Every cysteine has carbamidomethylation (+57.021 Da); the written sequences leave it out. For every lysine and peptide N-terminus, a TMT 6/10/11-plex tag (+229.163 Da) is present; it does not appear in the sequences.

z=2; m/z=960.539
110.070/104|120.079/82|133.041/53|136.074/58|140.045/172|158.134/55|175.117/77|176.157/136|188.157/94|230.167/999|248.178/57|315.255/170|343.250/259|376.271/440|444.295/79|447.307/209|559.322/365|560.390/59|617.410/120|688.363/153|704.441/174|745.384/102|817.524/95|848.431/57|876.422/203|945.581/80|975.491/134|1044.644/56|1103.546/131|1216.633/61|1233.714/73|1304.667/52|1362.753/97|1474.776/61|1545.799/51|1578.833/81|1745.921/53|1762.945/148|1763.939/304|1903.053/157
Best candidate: LTDEGMVQLSGLAK
Confidence in the match: 99%
Modified residues: only the fixed ones
Elemental formula: C78[13C]8H148N18[15N]2O26S
Calculated mass: 1919.0803 Da
Matched intensity: 67%
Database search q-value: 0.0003
Source protein: UBA domain-containing protein (NEMVEDRAFT_v1g197370, A7RHX6)
Position in protein: 667-680
Precursor neutral mass: 1919.063 Da
Marked peaks:
230.167: cleaved tag
315.255: a1
343.250: b1
376.271: y1
444.295: b2
447.307: y2
559.322: b3
560.390: y3
617.410: y4
688.363: b4
704.441: y5
745.384: b5
817.524: y6
848.431: a6
876.422: b6
945.581: y7
975.491: b7
1044.644: y8
1103.546: b8
1216.633: b9

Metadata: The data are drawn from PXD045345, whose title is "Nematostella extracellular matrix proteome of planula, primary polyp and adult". Sampled organism(s): Nematostella vectensis. Experimental condition: material: decellularized mesoglea (extracellular matrix). Peptides were generated by digestion with trypsin. Note that the instrument was Q Exactive.